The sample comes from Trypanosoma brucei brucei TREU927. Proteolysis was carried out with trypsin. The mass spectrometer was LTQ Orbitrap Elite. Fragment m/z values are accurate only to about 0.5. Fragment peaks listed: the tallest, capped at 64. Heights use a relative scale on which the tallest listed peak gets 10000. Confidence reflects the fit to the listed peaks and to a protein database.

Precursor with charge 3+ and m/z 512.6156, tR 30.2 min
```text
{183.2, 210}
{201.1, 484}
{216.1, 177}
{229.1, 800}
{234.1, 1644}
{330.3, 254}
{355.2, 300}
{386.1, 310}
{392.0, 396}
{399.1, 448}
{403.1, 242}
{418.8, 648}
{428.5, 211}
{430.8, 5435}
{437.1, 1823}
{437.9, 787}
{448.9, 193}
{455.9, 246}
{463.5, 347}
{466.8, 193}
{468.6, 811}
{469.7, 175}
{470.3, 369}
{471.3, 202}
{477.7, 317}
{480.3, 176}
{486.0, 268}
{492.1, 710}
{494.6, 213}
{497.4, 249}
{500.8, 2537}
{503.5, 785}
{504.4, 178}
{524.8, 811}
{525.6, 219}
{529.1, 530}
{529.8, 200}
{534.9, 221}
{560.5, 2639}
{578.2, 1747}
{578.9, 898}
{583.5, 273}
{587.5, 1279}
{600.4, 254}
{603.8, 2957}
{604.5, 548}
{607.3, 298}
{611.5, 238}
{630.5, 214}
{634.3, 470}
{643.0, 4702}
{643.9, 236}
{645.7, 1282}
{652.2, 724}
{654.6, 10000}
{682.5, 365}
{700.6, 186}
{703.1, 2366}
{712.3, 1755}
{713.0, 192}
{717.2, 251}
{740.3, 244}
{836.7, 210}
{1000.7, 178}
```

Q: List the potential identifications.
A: LDTSAIVPYKVDSK, 0.99

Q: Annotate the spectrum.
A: y12++ at 654.6; y12-H2O+++ at 430.8; b12-H2O++ at 643.0; y11++ at 603.8; y10++ at 560.5; y13-H2O++ at 703.1; y13++ at 712.3; y2 at 234.1; y12-H2O++ or y12-NH3++ at 645.7; y8++ at 468.6; y9++ at 524.8; b2 at 229.1; y7++ at 418.8; a2 at 201.1; b3 at 330.3

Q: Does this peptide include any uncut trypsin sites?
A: Yes, 1; the enzyme did not cut after K10.

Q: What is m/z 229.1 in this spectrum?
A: m/z 229.1 is due to b2, that is, the first 2 residues (LD), charge 1+.

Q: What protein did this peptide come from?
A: Uncharacterized protein (Tb08.5H5.480, Q57UJ2), residues 473 to 486.